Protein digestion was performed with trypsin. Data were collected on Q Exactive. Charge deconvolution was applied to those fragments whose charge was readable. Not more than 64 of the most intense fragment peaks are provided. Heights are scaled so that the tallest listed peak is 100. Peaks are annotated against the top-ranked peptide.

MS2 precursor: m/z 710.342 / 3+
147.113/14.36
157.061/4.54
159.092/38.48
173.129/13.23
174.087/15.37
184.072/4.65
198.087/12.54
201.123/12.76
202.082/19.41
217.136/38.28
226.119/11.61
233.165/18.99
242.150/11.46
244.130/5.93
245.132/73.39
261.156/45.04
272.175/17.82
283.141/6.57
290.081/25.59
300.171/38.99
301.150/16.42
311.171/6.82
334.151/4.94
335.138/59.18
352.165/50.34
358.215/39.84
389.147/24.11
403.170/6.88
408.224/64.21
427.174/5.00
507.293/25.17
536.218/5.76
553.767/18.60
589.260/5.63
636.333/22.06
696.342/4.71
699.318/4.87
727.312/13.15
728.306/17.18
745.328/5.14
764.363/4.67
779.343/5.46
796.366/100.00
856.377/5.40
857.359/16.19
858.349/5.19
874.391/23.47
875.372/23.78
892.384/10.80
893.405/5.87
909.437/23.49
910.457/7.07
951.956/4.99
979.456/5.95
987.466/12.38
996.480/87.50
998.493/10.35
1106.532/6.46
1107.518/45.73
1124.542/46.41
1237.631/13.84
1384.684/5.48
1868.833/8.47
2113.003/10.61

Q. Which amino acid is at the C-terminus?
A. It is lysine (K).

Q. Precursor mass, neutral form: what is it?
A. Neutral mass = 3 × (m/z − 1.00728) = 2128.004 Da.

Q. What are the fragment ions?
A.
147.113,y1 +K
261.156,y2 +N
408.224,y3 +F
507.293,y4 +V
636.333,y5 +E
796.366,y6 +C[Carbamidomethyl]
909.437,y7 +I
996.480,y8 +S
1124.542,y9 +Q
1237.631,y10 +I
1384.684,y11 +F
202.082,b2 +NS
301.150,b3 +V
745.328,b7
892.384,b8 +F
1868.833,b16
244.130,y2-NH3
779.343,y6-NH3
979.456,y8-NH3
1106.532,y9-H2O
1107.518,y9-NH3
553.767,y9-H2O++
184.072,b2-H2O
283.141,b3-H2O
727.312,b7-H2O
728.306,b7-NH3
874.391,b8-H2O
875.372,b8-NH3
987.466,b9-H2O
174.087,a2
173.129,int(SI-CO)
201.123,int(SI)
242.150,int(IQ)
290.081,int(C[Carbamidomethyl]E)
389.147,int(C[Carbamidomethyl]EV)
536.218,int(C[Carbamidomethyl]EVF)
159.092,imm(W)

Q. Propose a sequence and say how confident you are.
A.
1) NSVNGSWFIQSIC[Carbamidomethyl]EVFNK | secure, 99%

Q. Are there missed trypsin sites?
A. Count: 0.

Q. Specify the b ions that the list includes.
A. b2, b3, b7, b8 and b16.

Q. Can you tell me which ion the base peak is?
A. m/z 796.366 is y6: the last 6 residues (CEVFNK), charge 1+.

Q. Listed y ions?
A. y1, y2, y3, y4, y5, y6, y7, y8, y9, y10 and y11.